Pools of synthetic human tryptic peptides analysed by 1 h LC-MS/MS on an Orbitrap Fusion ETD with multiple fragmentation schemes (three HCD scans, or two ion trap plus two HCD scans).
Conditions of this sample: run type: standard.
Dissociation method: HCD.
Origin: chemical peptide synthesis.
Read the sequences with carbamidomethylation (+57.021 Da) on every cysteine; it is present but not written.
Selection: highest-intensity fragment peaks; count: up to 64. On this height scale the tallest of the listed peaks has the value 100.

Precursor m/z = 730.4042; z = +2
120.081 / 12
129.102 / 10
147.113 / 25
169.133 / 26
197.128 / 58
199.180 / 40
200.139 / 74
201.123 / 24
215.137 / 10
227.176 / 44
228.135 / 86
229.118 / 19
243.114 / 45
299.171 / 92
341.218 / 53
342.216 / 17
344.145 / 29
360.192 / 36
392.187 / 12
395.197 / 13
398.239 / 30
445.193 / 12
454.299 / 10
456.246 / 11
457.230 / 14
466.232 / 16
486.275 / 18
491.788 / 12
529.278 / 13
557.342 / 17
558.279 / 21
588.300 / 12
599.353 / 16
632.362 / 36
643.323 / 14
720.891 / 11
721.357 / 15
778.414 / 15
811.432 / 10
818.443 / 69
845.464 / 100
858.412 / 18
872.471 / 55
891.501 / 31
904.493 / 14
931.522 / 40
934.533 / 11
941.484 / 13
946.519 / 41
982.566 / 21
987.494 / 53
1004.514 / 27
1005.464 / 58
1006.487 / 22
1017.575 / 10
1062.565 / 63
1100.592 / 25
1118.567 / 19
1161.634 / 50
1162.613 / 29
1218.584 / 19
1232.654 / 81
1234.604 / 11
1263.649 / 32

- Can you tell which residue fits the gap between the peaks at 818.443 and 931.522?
  Subtraction gives 113.079, which matches the residue mass of leucine or isoleucine (L/I) (113.084).

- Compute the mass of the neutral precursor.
  Mass (neutral) 1458.794 Da, computed as (m/z − 1.00728) × 2.

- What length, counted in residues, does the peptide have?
  The peptide is 13 residues long.

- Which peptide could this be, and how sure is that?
  NLAVMIWGTDVLK - 99%

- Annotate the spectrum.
  129.102 y1-H2O; 147.113 y1; 200.139 a2; 228.135 b2; 299.171 b3; 398.239 b4; 529.278 b5; 632.362 y6; 818.443 y7; 931.522 y8; 1062.565 y9; 1161.634 y10

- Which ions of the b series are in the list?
  b2, b3, b4 and b5.